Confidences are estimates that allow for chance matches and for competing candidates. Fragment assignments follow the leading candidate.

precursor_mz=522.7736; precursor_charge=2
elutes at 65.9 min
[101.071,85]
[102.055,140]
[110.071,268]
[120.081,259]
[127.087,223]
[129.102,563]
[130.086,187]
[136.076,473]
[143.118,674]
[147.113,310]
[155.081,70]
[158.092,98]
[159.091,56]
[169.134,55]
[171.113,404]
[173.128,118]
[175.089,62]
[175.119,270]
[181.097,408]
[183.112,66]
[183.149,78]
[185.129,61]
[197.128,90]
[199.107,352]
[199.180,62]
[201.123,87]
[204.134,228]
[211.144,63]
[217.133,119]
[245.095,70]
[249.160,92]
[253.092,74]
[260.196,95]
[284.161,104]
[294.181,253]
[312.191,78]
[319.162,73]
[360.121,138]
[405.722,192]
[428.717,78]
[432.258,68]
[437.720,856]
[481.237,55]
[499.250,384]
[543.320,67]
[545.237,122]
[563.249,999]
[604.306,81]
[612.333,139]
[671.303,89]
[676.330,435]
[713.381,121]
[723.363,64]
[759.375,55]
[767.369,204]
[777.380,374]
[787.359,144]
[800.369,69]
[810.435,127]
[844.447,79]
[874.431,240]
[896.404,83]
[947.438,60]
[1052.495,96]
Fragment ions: y1 = 147.113, y2 = 204.134, y3 = 319.162, y5 = 563.249, y6 = 676.330, y7 = 777.380, y8 = 874.431, y8(2+) = 437.720, b2 = 171.113, y1-H2O = 129.102, y1-NH3 = 130.086, y5-CH4SO = 499.250, y6-CH4SO = 612.333, y7-CH4SO = 713.381, y7-H2O = 759.375, y8-CH4SO = 810.435, y8-CH4SO(2+) = 405.722, y8-H2O(2+) = 428.717, a2 = 143.118, internal PT-H2O = 181.097, internal IP-CO = 183.149, internal PT = 199.107, internal IP = 211.144, internal PM[Oxidation] = 245.095, internal IPT-H2O = 294.181, internal IPT = 312.191, internal PM[Oxidation]N[Deamidated] = 360.121, internal PTLPM[Oxidation]N[Deamidated] = 671.303
Plausible peptides:
* GIPTLPM[Oxidation]N[Deamidated]GK, probability 0.75
* GIPTLP[Oxidation]MN[Deamidated]GK, probability 0.20
Protein match: Sodium channel protein type 2 subunit alpha (Scn2a, B1AWN6)
Residues: 634-643
Organism: Mus musculus

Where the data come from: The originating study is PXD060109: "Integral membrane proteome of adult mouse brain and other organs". Biological source: Mus musculus. Experimental condition: genotype: wild type; material: forebrain; extract: integral membrane fraction (carbonate-extracted); time: adult. The proteins had been digested by trypsin.